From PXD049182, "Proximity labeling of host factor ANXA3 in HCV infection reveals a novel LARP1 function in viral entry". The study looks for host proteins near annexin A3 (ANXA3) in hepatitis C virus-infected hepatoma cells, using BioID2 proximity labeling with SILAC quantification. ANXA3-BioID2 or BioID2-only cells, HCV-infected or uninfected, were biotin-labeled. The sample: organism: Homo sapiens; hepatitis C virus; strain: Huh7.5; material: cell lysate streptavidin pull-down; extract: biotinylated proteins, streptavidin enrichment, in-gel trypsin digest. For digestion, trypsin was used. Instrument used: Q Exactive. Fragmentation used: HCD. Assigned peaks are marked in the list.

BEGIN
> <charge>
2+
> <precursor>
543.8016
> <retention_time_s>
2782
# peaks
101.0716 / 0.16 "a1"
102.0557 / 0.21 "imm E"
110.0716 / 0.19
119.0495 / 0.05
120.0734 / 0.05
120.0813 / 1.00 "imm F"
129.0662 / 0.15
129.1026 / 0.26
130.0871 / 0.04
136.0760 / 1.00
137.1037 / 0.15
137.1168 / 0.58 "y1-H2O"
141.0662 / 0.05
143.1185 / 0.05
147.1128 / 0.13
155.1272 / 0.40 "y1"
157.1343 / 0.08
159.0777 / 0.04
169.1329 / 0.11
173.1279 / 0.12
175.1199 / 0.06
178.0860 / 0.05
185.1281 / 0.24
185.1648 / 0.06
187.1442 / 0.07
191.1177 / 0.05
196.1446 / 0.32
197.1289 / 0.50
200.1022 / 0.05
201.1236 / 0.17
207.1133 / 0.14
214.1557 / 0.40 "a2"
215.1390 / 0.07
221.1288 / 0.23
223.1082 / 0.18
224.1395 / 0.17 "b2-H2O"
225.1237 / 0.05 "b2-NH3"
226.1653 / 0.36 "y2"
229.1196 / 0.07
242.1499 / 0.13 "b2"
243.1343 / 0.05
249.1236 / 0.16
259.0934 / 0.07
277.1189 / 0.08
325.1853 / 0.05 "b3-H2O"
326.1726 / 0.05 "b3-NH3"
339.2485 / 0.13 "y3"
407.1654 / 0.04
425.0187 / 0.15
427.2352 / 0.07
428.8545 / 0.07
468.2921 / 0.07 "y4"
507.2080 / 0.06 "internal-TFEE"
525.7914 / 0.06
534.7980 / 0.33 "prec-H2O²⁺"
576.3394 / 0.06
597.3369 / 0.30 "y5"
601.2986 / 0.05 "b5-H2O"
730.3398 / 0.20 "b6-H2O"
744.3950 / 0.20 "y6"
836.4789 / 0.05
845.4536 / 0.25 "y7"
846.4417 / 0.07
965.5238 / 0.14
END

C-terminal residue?
Lysine (K).

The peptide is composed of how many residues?
Residues: 9.

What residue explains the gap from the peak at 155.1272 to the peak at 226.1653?
A difference of 71.0381 is observed; it matches alanine (A), residue mass 71.0371.

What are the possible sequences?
{"QLTFEEIAK(+8)": 0.99}

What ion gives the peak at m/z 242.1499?
The ion b2 gives the peak at m/z 242.1499; it corresponds to the first 2 residues (QL), charge 1+.

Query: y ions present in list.
y1, y2, y3, y4, y5, y6 and y7.

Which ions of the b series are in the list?
b2.